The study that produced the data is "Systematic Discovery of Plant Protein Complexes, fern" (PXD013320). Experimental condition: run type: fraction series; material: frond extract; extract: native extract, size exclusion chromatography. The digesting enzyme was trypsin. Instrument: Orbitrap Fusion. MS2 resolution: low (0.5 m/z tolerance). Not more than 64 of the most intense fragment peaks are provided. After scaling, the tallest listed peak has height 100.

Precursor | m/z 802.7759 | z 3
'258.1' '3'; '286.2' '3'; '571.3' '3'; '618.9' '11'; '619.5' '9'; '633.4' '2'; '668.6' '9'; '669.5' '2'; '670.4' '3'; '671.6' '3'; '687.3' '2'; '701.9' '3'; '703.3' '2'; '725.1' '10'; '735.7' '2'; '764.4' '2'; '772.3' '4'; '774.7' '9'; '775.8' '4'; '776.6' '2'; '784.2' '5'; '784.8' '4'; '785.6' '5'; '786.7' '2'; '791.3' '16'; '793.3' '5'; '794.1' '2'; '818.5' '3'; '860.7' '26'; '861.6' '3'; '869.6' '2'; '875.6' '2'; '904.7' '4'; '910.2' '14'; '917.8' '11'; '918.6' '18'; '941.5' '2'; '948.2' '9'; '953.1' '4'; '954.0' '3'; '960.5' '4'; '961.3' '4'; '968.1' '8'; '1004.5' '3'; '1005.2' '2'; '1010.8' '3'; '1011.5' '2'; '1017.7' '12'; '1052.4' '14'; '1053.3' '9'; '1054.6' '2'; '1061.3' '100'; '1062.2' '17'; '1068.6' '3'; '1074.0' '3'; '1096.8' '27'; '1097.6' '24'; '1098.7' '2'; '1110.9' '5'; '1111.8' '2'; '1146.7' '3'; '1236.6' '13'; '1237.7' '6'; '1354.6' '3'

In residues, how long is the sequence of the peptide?
The peptide has 22 residues.

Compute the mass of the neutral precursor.
Neutral mass: 2405.306 Da; formula: (m/z − 1.00728) × 3.

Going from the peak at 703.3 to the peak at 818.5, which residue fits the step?
Observed difference: 115.2. Matching residue: aspartate (D). Residue mass: 115.0.

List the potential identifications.
1) WVSNTVTAVLVPAHIDSTQIVR - very high, 99%

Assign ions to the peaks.
mz,ion
703.3,y6
818.5,y7 +D
1068.6,y9 +HI
1236.6,y11 +PA
618.9,y11²⁺
668.6,y12²⁺ +V
725.1,y13²⁺ +L
774.7,y14²⁺ +V
860.7,y16²⁺ +TA
910.2,y17²⁺ +V
960.5,y18²⁺ +T
1017.7,y19²⁺ +N
1061.3,y20²⁺ +S
1110.9,y21²⁺ +V
286.2,b2 +WV
687.3,b6
1010.8,b19²⁺
571.3,b5-NH3
1054.6,b10-NH3
1052.4,y20-H2O²⁺ or y20-NH3²⁺
1237.7,y11 iso1

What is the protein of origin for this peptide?
alanine--glyoxylate transaminase (KP509_12G065300, A0A8T2TPJ6), residues 303 to 324.

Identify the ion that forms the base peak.
What appears at m/z 1061.3 is y20²⁺, namely the last 20 residues (SNTVTAVLVPAHIDSTQIVR), charge 2+.

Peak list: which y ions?
y6, y7, y9, y11, y12, y13, y14, y16, y17, y18, y19, y20 and y21.